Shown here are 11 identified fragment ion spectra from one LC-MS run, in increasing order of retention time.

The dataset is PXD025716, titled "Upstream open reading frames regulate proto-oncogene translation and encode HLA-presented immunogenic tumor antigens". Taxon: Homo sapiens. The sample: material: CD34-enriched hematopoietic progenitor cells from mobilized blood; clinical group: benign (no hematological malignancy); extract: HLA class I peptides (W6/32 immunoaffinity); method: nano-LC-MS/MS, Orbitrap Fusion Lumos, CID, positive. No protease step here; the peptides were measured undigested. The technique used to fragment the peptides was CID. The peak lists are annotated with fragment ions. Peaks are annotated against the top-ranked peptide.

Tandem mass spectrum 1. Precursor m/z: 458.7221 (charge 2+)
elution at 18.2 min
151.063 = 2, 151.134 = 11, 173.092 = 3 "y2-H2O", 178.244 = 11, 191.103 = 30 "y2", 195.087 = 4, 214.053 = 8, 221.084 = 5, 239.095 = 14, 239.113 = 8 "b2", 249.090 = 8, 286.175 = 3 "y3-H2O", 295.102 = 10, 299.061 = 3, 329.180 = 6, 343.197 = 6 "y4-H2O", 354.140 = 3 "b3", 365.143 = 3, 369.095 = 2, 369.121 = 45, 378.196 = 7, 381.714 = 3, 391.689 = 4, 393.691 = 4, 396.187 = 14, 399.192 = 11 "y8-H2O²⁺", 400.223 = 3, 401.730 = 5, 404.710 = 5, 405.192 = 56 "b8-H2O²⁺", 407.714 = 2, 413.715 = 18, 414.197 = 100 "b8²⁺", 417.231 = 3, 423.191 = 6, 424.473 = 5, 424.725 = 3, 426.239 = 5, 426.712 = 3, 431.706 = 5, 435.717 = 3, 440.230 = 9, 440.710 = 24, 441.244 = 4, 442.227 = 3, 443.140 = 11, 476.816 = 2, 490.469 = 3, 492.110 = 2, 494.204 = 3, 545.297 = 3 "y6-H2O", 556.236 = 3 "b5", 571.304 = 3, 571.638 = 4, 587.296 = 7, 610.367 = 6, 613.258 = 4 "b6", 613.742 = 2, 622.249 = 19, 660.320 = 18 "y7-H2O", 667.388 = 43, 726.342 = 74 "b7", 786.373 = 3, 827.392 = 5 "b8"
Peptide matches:
1. THDTTGLTA (confidence 99%)
Bond coverage: 6 of 8
Taxon: Homo sapiens
Neutral mass: 915.430 Da

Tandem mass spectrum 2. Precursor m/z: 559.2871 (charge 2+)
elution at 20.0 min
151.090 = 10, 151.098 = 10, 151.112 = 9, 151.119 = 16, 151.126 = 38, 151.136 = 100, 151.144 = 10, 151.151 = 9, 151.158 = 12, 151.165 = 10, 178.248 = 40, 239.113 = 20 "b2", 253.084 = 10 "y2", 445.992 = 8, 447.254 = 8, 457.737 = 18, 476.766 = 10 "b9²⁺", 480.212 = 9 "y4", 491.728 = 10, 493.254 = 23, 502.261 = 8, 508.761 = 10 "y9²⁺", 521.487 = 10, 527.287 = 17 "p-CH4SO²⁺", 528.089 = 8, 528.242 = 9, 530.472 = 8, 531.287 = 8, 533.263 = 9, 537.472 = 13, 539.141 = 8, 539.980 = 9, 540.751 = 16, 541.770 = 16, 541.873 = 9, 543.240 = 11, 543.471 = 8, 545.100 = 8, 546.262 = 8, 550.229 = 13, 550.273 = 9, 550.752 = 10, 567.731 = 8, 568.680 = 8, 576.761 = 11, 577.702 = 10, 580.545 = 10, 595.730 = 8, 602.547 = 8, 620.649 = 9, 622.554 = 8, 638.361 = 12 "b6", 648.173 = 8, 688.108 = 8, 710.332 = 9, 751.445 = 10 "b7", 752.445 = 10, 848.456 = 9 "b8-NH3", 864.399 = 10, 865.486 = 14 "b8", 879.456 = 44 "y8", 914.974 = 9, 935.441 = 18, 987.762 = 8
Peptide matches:
1. THAKSILNSM(ox) (confidence 99%)
Bond coverage: 6 of 9
Taxon: Homo sapiens
Neutral mass: 1116.560 Da

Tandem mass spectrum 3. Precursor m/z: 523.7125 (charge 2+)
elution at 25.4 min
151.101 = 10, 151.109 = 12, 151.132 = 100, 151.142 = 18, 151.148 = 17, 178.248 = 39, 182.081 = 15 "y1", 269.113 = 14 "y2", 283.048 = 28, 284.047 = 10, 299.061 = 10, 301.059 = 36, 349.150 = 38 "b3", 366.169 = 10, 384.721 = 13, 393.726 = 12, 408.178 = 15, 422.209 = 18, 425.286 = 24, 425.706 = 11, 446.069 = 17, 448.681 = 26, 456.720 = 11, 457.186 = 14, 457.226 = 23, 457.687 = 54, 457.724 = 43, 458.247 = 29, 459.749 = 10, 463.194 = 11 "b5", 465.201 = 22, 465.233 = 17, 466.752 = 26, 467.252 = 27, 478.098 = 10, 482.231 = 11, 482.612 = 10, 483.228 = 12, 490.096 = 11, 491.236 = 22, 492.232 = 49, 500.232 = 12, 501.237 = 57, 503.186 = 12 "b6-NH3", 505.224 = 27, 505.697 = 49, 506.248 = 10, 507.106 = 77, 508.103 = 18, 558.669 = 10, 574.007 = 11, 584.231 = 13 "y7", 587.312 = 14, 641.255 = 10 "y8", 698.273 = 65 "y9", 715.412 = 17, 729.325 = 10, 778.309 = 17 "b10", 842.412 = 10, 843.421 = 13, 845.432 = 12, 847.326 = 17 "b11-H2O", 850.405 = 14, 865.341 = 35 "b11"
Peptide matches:
1. NAYGGGGGGSSY (confidence 90%)
Bond coverage: 5 of 11
Taxon: Homo sapiens
Neutral mass: 1045.410 Da

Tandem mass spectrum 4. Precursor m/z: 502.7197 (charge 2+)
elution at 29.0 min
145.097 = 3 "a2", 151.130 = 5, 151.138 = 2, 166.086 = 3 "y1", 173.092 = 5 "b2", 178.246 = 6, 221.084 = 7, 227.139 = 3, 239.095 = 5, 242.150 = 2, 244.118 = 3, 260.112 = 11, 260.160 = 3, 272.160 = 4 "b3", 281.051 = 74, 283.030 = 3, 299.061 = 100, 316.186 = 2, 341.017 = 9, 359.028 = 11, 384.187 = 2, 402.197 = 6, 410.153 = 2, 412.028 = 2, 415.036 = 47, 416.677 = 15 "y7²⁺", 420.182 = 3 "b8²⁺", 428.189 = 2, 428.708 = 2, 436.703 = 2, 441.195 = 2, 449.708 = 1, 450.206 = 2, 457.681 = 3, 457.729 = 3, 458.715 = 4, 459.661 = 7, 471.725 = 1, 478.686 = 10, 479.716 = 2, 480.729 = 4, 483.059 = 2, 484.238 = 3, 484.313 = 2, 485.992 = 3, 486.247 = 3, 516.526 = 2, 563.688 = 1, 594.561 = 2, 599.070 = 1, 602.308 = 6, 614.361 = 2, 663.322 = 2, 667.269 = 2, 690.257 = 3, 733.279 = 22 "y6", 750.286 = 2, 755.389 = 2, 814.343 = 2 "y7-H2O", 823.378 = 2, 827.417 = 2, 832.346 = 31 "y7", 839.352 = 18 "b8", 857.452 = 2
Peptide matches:
1. TAVGDHEEF (confidence 90%)
Bond coverage: 3 of 8
Taxon: Homo sapiens
Neutral mass: 1003.425 Da

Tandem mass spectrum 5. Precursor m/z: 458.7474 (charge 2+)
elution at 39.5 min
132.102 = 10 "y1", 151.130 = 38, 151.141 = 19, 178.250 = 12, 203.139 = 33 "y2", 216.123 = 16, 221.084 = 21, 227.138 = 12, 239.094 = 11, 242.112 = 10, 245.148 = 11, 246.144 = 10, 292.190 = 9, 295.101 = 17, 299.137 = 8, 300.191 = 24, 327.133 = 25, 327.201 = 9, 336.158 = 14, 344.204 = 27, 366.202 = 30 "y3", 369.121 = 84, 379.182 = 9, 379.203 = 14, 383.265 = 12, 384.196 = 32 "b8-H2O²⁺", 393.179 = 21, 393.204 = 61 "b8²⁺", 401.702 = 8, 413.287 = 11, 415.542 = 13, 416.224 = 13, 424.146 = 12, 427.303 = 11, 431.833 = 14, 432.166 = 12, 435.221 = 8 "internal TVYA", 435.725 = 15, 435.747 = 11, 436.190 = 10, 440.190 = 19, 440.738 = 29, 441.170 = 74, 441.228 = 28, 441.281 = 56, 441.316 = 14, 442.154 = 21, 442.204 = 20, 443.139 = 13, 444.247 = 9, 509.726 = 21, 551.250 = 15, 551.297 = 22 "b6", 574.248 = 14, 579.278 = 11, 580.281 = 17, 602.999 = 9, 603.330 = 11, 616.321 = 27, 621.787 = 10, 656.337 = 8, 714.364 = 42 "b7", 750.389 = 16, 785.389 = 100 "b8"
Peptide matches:
1. GHVGTVYAL (confidence 85%)
Bond coverage: 3 of 8
Taxon: Homo sapiens
Neutral mass: 915.480 Da

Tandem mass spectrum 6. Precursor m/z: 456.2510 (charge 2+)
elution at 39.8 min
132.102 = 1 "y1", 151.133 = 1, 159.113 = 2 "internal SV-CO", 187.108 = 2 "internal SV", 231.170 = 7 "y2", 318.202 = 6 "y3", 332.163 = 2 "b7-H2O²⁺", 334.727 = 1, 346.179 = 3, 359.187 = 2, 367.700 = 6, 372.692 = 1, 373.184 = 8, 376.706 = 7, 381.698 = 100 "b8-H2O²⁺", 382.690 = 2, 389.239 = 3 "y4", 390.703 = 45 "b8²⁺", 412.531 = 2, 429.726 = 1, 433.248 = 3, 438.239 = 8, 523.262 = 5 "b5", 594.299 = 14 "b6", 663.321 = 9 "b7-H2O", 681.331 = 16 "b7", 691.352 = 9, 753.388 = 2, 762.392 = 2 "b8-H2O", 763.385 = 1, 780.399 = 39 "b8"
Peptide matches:
1. AHSNLASVL (confidence 99%)
Bond coverage: 4 of 8
Taxon: Homo sapiens
Neutral mass: 910.487 Da

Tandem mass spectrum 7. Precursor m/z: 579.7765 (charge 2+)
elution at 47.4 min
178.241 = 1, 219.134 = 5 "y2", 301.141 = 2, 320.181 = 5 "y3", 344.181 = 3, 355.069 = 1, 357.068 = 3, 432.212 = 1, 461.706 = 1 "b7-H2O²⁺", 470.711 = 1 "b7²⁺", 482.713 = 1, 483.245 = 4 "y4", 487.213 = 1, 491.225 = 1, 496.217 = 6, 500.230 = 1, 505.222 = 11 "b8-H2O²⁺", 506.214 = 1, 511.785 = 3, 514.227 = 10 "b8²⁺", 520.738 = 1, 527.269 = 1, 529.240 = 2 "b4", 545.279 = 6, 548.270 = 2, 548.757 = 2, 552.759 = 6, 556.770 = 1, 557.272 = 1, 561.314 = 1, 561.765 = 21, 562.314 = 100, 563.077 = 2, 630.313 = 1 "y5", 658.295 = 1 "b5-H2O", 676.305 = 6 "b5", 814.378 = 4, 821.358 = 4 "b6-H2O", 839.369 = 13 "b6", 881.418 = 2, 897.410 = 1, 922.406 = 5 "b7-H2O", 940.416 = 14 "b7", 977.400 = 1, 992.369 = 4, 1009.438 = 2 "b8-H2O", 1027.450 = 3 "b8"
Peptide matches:
1. ERDQFYTSL (confidence 99%)
Bond coverage: 5 of 8
Taxon: Homo sapiens
Neutral mass: 1157.538 Da

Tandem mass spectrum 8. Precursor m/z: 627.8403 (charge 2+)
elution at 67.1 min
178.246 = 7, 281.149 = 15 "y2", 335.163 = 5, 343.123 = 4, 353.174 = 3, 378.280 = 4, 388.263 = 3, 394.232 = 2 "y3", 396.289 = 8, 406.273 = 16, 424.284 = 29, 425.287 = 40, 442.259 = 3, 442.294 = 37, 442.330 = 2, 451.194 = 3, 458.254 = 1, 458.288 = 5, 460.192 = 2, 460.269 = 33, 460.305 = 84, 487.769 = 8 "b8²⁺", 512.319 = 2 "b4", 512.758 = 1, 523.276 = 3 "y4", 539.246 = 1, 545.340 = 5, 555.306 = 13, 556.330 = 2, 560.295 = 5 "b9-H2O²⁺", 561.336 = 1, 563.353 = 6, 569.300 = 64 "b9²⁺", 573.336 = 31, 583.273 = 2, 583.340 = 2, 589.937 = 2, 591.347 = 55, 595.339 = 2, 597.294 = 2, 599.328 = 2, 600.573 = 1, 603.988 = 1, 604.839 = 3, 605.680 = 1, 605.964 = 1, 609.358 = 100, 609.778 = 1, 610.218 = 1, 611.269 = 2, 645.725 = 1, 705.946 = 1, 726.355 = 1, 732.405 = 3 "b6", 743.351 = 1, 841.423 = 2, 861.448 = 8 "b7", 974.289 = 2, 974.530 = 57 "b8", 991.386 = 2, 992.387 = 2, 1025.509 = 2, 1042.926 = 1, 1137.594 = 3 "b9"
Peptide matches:
1. RLLEGYEIYV (confidence 99%)
Bond coverage: 5 of 9
Taxon: Homo sapiens
Neutral mass: 1253.666 Da

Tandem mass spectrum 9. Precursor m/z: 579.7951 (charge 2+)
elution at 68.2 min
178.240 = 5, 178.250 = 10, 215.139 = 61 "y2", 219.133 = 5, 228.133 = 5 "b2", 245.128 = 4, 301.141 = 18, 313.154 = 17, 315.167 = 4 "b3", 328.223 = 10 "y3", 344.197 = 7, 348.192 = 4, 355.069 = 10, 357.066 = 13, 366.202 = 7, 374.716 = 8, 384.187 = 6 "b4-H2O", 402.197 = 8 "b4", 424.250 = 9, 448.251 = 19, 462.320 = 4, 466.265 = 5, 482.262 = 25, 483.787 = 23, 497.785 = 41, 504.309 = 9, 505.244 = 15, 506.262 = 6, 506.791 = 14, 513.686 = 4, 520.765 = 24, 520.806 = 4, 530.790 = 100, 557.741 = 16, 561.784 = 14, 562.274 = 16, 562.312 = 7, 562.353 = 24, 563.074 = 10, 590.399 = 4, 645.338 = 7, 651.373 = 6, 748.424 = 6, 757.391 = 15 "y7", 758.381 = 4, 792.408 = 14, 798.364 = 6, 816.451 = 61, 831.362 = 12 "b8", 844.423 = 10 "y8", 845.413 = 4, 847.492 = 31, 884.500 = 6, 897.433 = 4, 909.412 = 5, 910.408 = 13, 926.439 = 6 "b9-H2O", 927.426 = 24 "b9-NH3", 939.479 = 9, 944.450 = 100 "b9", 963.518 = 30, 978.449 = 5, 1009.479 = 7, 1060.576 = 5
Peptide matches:
1. NLSSPSNMLPV (confidence 99%)
Bond coverage: 5 of 10
Taxon: Homo sapiens
Neutral mass: 1157.576 Da

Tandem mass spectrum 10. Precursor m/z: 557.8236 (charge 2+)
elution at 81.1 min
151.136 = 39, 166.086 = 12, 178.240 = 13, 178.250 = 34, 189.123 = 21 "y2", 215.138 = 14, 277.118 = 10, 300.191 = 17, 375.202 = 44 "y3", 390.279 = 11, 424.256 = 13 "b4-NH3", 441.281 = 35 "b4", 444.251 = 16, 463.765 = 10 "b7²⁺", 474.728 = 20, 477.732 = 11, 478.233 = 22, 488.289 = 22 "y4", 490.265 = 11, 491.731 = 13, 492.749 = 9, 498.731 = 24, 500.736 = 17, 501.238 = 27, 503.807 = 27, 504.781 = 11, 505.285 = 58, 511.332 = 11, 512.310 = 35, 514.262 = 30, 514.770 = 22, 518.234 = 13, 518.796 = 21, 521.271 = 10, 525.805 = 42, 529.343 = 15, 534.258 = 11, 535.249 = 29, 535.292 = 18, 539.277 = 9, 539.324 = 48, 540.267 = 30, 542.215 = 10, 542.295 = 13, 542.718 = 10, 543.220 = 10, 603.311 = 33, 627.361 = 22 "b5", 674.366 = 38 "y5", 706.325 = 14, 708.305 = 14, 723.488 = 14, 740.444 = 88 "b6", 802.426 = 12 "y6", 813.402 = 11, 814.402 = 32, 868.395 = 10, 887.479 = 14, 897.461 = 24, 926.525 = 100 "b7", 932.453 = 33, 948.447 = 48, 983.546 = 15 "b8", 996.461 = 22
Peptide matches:
1. KLAQWLWGL (confidence 99%)
Bond coverage: 6 of 8
Taxon: Homo sapiens
Neutral mass: 1113.633 Da

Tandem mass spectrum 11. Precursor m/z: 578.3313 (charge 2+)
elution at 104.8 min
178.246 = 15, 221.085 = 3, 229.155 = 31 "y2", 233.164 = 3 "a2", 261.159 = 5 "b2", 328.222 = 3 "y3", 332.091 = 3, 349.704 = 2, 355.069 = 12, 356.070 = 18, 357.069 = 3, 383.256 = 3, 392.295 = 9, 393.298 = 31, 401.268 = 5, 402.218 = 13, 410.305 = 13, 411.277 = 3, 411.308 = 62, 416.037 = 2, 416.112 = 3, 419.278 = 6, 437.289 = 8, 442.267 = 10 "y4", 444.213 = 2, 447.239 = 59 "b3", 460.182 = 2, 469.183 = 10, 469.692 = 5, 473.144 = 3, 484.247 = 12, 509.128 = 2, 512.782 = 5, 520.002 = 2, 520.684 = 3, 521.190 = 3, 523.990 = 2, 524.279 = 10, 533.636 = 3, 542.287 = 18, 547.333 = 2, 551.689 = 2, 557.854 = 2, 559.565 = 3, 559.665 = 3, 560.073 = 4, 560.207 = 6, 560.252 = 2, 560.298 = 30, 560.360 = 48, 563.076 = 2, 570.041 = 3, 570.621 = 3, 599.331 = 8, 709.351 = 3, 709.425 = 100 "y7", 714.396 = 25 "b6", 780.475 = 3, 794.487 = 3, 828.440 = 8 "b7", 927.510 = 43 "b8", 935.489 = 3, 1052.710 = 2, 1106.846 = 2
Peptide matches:
1. FLWPGLNVPL (confidence 99%)
Bond coverage: 5 of 9
Taxon: Homo sapiens
Neutral mass: 1154.648 Da